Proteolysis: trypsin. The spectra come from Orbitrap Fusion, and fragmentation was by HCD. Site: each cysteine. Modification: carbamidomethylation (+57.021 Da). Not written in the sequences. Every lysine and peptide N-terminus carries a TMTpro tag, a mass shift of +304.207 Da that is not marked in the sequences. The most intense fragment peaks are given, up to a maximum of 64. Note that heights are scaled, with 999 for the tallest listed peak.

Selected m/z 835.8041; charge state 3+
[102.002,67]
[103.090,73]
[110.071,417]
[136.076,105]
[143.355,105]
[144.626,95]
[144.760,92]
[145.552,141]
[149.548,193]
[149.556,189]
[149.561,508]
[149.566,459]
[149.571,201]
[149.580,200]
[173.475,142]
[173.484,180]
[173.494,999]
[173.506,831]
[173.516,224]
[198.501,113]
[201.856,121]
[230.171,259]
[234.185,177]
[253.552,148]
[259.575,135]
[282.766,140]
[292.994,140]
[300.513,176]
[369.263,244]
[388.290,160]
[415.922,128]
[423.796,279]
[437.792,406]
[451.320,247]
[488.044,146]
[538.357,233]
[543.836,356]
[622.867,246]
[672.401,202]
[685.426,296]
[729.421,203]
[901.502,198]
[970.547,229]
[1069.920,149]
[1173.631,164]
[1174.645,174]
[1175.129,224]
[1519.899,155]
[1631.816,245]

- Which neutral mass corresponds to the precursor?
  The calculation (m/z − 1.00728) × 3 returns 2504.390 Da.

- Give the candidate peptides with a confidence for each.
  KHPDASVNFSEFSK (secure, 99%)

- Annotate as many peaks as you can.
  [(110.071, "immonium H"), (369.263, "b1++"), (437.792, "b2++"), (451.320, "y1"), (538.357, "y2"), (543.836, "b4++"), (622.867, "b6++"), (672.401, "b7++"), (685.426, "y3"), (729.421, "b8++"), (901.502, "y5"), (1631.816, "y12")]

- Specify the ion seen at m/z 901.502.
  The ion observed at m/z 901.502 is y5. It represents the last 5 residues (SEFSK), charge 1+.

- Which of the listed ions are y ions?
  y1, y2, y3, y5 and y12.

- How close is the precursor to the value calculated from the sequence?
  Error in ppm: +2.4 (calculated m/z 835.8021).

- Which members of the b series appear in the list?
  b1, b2, b4, b6, b7 and b8.